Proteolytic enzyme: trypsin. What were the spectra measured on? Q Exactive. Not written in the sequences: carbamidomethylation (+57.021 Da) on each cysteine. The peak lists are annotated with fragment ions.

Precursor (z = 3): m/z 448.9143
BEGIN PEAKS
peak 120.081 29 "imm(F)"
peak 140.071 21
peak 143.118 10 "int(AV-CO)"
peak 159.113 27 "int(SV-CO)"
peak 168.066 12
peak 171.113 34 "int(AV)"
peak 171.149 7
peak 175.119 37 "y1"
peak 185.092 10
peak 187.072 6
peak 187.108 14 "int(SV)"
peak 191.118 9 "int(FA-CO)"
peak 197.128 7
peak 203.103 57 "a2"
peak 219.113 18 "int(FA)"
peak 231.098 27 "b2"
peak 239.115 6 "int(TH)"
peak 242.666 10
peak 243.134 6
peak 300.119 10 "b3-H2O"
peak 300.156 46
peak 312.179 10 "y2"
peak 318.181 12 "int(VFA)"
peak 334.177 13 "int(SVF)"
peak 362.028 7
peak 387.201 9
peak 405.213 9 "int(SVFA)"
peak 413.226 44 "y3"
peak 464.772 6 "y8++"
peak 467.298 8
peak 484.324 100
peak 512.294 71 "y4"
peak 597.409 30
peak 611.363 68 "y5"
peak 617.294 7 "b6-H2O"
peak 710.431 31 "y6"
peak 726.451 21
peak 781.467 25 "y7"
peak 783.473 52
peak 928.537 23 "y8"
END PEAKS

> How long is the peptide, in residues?
The peptide has 12 residues.

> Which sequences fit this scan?
  TESVFAVVVTHR | firm, 99%

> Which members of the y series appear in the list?
y1, y2, y3, y4, y5, y6, y7 and y8.

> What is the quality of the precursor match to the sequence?
The theoretical m/z is 448.9139, which gives an error of +1.0 ppm.

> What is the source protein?
Galactofuranosyltransferase GlfT1 (glfT1, P9WMX3), residues 2 to 13.